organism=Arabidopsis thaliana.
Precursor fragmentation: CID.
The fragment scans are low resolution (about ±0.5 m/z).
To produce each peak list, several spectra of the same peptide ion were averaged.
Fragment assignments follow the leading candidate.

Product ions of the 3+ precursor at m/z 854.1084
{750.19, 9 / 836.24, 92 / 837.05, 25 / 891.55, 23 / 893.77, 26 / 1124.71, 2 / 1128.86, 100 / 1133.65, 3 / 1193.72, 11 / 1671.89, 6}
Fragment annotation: 750.19 y10^2 | 836.24 y12^2 | 893.77 y13^2 | 1133.65 b8 | 1193.72 b16^2
Proposed sequence: (itraq8)-GHYLN(deam)ATAGTC(cam)EEMIK(itraq8)R
Posterior probability: 90%
Calculated mass: 2559.3035 Da
Share of listed intensity explained: 47%
Residues the ladder does not order: G1-L4, A6-T7, G9-K16